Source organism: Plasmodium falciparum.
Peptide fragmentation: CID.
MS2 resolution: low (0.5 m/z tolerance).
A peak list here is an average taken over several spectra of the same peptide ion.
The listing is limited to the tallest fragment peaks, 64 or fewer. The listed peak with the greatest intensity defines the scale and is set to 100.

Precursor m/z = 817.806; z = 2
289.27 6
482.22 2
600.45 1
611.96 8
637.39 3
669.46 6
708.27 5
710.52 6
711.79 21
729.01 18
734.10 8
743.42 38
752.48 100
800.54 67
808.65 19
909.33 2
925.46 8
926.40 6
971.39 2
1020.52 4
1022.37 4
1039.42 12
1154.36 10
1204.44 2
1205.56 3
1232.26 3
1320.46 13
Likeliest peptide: NSIS[+79.9663]NNNM[+15.9949]M[+15.9949]NNNR [0.80] or NS[+79.9663]ISNNNM[+15.9949]M[+15.9949]NNNR [0.20]
Positional isomers that this scan does not fully resolve.
Ion assignments, taking the likeliest candidate: y2 = 289.27, b4 = 482.22, y10-H3PO4^2+ = 611.96, y11-H2O^2+ = 708.27, y12-H3PO4^2+ = 711.79, precursor-H2O^2+ = 808.65, y7 = 925.46, y7 13C = 926.40, b8 = 971.39, b9-H3PO4 = 1020.52, y8-NH3 = 1022.37, y8 = 1039.42, a10 = 1204.44, y10 = 1320.46